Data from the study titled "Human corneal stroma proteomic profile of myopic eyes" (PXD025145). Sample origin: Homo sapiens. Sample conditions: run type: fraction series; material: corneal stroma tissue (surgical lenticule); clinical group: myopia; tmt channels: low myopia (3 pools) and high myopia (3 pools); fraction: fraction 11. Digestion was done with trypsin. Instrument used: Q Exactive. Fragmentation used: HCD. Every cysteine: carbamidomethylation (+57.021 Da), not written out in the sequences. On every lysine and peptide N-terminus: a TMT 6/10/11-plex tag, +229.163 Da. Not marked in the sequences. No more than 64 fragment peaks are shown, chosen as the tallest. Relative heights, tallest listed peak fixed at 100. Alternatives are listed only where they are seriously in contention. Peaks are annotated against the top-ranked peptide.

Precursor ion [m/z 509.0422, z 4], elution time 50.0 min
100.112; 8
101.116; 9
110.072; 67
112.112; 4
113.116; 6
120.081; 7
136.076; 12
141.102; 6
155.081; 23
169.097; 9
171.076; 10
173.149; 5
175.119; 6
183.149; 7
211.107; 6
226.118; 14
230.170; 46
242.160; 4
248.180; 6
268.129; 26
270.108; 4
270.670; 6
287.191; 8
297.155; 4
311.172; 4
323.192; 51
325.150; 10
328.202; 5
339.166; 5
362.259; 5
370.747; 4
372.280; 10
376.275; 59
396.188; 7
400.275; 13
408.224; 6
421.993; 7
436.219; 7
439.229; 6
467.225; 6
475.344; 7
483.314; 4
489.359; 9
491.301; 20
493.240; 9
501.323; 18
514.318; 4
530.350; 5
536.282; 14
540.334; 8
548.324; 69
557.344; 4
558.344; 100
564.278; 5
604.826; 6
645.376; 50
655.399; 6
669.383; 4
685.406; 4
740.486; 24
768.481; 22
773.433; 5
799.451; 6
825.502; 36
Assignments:
* 376.275 = y1 +K
* 491.301 = y2 +D
* 548.324 = y3 +G
* 645.376 = y4 +P
* 323.192 = y4^2+
* 773.433 = y6 +GA
* 604.826 = y11^2+
* 287.191 = b1 +G
* 400.275 = b2 +L
* 501.323 = b3 +T
* 558.344 = b4 +G
* 655.399 = b5 +P
* 768.481 = b6 +I
* 825.502 = b7 +G
* 483.314 = b3-H2O
* 540.334 = b4-H2O
* 372.280 = a2
* 530.350 = a4
* 740.486 = a6
* 141.102 = PA-CO internal
* 155.081 = GP internal
* 169.097 = PA internal
* 171.076 = P[Oxidation]G internal
* 211.107 = PP[Oxidation] internal
* 226.118 = GPA internal
* 268.129 = GPP[Oxidation] internal
* 270.108 = PGD internal
* 297.155 = PAGA internal
* 325.150 = GPP[Oxidation]G internal
* 339.166 = P[Oxidation]GPA internal
* 396.188 = P[Oxidation]GPAG internal
* 436.219 = PP[Oxidation]GPA internal
* 467.225 = P[Oxidation]GPAGA internal
* 493.240 = PP[Oxidation]GPAG internal
* 230.170 = intact tag
Proposed sequence: GLTGPIGPP[Oxidation]GPAGAPGDK (0.65); else none of these (0.35)
Observed mass: 2032.140 Da